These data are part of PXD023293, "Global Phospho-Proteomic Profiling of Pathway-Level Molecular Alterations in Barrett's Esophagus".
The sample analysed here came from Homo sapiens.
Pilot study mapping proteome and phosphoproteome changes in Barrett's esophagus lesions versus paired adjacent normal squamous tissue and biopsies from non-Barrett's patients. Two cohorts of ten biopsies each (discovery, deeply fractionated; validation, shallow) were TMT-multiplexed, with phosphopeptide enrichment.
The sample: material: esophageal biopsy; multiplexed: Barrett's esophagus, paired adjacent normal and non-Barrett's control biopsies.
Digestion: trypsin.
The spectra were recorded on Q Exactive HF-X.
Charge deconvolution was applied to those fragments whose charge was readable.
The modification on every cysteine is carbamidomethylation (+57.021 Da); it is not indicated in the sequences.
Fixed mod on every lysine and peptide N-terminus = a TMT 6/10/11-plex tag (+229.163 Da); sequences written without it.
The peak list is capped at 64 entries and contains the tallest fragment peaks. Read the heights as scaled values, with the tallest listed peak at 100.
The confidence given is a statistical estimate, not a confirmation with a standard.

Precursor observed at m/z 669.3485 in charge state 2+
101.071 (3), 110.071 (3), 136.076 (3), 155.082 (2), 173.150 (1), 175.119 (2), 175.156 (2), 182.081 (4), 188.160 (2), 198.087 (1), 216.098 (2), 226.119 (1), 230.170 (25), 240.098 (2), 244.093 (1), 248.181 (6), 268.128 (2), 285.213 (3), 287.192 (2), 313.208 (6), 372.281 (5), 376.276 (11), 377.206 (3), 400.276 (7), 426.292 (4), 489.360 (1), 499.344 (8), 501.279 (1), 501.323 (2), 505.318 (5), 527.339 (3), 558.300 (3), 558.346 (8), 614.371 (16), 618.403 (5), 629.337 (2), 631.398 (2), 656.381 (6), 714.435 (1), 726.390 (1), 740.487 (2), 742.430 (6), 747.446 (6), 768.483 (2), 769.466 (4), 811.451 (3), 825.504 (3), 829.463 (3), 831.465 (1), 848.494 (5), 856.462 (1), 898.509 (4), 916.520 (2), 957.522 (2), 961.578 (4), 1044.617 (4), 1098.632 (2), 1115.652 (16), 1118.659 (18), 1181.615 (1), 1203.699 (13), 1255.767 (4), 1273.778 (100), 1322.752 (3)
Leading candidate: GIVDQSQQAY
How sure: very strong, 99%
Modified residues: only the fixed ones | Protein match: 14-3-3 protein zeta/delta (YWHAZ, P63104) | Location: 140-149 | Neutral mass: 1336.682 Da | Termini: one end was not made by the enzyme | Residues the ladder does not order: Q8-A9
Identified fragments:
* 230.170 = tag ion
* 614.371 = b4
* 499.344 = b3
* 400.276 = b2
* 742.430 = b5
* 372.281 = a2
* 182.081 = y1
* 101.071 = Q immonium
* 811.451 = b6-H2O
* 829.463 = b6
* 136.076 = Y immonium
* 287.192 = b1
* 957.522 = b7
* 714.435 = a5